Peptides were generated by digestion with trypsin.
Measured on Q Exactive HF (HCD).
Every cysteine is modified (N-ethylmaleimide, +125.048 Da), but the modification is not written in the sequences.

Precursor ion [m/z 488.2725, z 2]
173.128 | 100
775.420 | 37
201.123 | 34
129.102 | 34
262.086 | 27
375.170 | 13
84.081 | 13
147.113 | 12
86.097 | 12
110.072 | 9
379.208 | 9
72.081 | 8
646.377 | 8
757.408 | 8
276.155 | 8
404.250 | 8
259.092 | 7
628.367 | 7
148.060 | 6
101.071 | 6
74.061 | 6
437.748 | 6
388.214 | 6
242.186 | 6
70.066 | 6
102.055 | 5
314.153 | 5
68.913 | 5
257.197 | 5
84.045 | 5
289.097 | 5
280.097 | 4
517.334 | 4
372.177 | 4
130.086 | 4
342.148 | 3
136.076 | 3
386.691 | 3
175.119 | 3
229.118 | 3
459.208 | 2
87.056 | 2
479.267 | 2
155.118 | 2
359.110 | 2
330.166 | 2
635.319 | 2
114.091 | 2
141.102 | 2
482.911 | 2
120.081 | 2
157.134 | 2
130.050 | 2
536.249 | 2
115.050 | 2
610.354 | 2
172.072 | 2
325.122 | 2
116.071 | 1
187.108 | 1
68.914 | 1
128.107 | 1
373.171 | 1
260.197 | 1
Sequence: LSEEIEKK - 65%; or ISEELKEK - 10%; or none of these - 25%
Another sequence also explains some of the peaks.
Precursor neutral mass: 974.530 Da
Marked peaks (first sequence): 84.045 Imm-E-H2O, 84.081 Imm-K-NH3, 86.097 Imm-L/I, 102.055 Imm-E, 129.102 y1-H2O, 130.086 y1-NH3, 147.113 y1, 173.128 a2, 201.123 b2, 257.197 y2-H2O, 259.092 internal EE, 330.166 b3, 372.177 internal EEI, 379.208 y6-H2O^2, 388.214 y6^2, 404.250 y3, 459.208 b4, 479.267 prec-H2O^2, 517.334 y4, 628.367 y5-H2O, 646.377 y5, 757.408 y6-H2O, 775.420 y6